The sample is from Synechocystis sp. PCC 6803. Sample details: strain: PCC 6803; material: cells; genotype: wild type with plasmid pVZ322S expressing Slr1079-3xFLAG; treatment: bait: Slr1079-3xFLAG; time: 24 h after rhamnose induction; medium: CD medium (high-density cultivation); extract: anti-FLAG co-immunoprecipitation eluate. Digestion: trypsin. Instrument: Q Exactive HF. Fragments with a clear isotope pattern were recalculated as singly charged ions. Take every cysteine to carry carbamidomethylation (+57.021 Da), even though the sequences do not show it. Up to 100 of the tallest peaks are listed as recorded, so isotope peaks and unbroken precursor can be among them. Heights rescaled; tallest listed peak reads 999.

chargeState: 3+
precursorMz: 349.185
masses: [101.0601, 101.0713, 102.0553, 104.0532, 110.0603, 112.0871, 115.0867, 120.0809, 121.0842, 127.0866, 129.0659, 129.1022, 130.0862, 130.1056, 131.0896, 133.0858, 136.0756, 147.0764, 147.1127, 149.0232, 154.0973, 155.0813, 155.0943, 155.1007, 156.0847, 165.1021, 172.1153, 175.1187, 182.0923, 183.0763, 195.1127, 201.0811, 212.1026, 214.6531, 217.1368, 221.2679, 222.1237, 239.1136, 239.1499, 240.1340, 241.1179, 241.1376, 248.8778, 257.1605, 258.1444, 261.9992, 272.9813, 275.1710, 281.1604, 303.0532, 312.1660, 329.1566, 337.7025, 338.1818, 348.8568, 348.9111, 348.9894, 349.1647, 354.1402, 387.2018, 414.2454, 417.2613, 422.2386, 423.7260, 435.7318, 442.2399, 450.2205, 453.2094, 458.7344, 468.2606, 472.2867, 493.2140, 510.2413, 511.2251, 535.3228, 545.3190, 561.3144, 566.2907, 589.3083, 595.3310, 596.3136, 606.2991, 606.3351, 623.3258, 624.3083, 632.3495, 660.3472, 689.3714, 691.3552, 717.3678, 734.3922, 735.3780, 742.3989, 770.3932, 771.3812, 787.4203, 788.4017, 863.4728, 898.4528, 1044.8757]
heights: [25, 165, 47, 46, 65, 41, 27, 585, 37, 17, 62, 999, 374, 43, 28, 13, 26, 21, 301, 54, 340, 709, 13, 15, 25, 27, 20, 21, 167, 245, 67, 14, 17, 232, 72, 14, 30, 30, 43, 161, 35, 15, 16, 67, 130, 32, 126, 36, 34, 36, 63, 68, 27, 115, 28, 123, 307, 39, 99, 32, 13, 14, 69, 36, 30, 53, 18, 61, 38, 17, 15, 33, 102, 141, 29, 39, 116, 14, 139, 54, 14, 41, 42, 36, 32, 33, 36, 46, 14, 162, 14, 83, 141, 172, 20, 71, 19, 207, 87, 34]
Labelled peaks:
129.10 y1-18
155.08 a2
120.08 Imm-F
130.09 y1-17
147.11 y1
183.08 b2
863.47 y7
101.07 Imm-Q
511.23 b5
258.14 y2-17
422.24 y3
329.16 int GDR
257.16 y2-18
442.24 int GDRL
130.11 y1-18 M+1
112.09 Imm-R-17
606.30 b6-18
545.32 int RLFQ
121.08 Imm-F M+1
275.17 y2
423.73 y7-17(2+)
493.21 b5-18
624.31 b6
535.32 y4
131.09 y1-17 M+1
337.70 y5-17(2+)
156.08 a2 M+1
771.38 b7
450.22 b8(2+)
212.10 a3
596.31 a6
417.26 int RLF
Possible peptides:
1) [Gln->pyro-Glu]-QAGDRLFQK | secure, 99%
Molecular formula: C46H72N14O14 | Explained intensity: 52% | Cleavages seen: 5 of 8 | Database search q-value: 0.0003 | From protein: Allophycocyanin alpha chain (apcA, Q01951) | Residues: 53-61 | Species: Synechocystis sp. | Measured neutral mass: 1044.533 Da | Order not fixed by the main ion series: Q1-A2, G3-R5